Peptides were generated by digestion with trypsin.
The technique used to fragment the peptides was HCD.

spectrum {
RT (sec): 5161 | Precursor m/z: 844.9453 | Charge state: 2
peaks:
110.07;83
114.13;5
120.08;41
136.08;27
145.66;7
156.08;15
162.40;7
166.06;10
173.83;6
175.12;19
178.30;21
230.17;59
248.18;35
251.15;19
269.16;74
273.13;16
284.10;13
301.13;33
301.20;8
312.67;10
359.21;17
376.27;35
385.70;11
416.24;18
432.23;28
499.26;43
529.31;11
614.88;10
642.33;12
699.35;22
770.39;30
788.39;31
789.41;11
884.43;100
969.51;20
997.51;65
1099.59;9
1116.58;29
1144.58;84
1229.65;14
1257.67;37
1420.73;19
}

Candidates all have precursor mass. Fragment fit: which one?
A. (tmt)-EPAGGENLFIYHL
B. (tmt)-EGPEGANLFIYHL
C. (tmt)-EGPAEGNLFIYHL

B: (tmt)-EGPEGANLFIYHL.

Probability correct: 0.99
Identified fragments:
mz,ion
269.16,y2
432.23,y3
359.21,b1
416.24,b2
642.33,b4
699.35,b5
770.39,b6
884.43,b7
997.51,b8
1144.58,b9
1257.67,b10
1420.73,b11
251.15,y2-H2O
1116.58,a9
273.13,int(YH-CO)
301.13,int(YH)
110.07,imm(H)
120.08,imm(F)
136.08,imm(Y)
230.17,intact tag